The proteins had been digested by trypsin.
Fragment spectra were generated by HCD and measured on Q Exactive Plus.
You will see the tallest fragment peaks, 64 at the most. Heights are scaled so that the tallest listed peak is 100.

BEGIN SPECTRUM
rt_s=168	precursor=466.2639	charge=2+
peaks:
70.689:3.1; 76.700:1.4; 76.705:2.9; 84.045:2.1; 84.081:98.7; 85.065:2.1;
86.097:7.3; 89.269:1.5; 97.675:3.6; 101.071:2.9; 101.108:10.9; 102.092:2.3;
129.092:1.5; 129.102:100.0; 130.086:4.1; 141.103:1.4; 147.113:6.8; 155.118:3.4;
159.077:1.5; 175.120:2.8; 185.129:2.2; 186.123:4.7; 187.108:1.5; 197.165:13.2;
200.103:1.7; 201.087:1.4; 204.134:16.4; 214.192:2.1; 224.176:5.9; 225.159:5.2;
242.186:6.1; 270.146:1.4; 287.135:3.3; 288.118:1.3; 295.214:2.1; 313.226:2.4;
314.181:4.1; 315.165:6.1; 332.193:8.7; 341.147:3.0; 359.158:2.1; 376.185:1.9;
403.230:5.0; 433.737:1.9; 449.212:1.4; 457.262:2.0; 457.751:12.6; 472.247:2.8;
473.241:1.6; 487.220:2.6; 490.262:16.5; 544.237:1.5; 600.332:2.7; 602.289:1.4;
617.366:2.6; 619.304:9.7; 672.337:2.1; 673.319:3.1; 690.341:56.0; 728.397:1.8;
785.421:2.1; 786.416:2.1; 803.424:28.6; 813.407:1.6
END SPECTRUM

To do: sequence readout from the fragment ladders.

At charge 2+, a precursor m/z of 466.2639 gives a neutral mass of 930.513 Da.

Starting from water plus a proton (19.018), the y series reads from the C-terminus:
y1 147.113: +128.095 = K
y2 204.134: +57.021 = G
y3 332.193: +128.059 = Q
y4 403.230: +71.037 = A
y5 490.262: +87.032 = S
y6 619.304: +129.042 = E
y7 690.341: +71.037 = A
y8 803.424: +113.083 = L/I
Delta (MH+ - last y): 128.10 = K

In the b series, reading runs from the N-terminus and begins at a proton (1.007):
b2 242.186: +241.179 = a mass that would fit K + L/I
b3 313.226: +71.040 = A
b? 600.332: +287.106 = a gap, not read here
b? 728.397: +128.065 = Q
b? 785.421: +57.024 = G
The last b ion falls 128.09 short of MH+ minus water, which corresponds to K

Peptide matched to the spectrum: KLAESAQGK, computed mass 930.513 Da. The mass differences alone cannot distinguish L from I.

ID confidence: 99%
Explained peaks: 147.113 (y1), 204.134 (y2), 332.193 (y3), 403.230 (y4), 490.262 (y5), 619.304 (y6), 690.341 (y7), 803.424 (y8), 242.186 (b2), 313.226 (b3), 600.332 (b6), 728.397 (b7), 785.421 (b8), 129.102 (y1-H2O), 130.086 (y1-NH3), 186.123 (y2-H2O), 187.108 (y2-NH3), 314.181 (y3-H2O), 315.165 (y3-NH3), 472.247 (y5-H2O), 672.337 (y7-H2O), 673.319 (y7-NH3), 224.176 (b2-H2O), 225.159 (b2-NH3), 295.214 (b3-H2O), 101.108 (a1), 214.192 (a2), 457.262 (prec-H2O^2), 457.751 (prec-NH3^2), 159.077 (int. SA), 185.129 (int. LA), 200.103 (int. AQ), 201.087 (int. AE), 287.135 (int. SAQ), 288.118 (int. AES), 359.158 (int. AESA), 84.045 (immonium E-H2O), 84.081 (immonium K-NH3), 86.097 (immonium L/I), 101.071 (immonium Q)